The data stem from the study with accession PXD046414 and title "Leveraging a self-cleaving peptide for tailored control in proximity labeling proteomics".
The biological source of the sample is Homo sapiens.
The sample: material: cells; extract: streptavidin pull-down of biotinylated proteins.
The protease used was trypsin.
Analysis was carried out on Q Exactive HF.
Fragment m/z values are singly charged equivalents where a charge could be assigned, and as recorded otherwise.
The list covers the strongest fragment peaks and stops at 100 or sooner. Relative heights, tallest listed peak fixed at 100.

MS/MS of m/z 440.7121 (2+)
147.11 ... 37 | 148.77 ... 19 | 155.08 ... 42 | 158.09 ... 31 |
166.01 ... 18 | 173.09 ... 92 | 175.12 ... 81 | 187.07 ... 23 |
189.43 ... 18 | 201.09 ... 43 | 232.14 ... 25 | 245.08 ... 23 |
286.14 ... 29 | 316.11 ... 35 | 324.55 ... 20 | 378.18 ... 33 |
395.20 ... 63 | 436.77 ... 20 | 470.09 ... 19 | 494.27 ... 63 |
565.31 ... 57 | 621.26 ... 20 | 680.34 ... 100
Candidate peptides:
#1 AEDAVYGR (high, 99%)
Modifications: none; Chemical formula: C37H57N11O14; Calculated mass: 879.4086 Da; Precursor error: +1.1 ppm; Explained intensity: 77%; Protein match: Serine/arginine-rich splicing factor 1 (SRSF1, Q07955); Protein positions: 67-74; Species: Homo sapiens; Termini: one end was not made by the enzyme
Assignments: y1 = 175.12 | y2 = 232.14 | y3 = 395.20 | y4 = 494.27 | y5 = 565.31 | y6 = 680.34 | b2 = 201.09 | b3 = 316.11 | y1-NH3 = 158.09 | y3-NH3 = 378.18 | a2 = 173.09 | internal-DA = 187.07 | internal-ED = 245.08 | internal-DAV = 286.14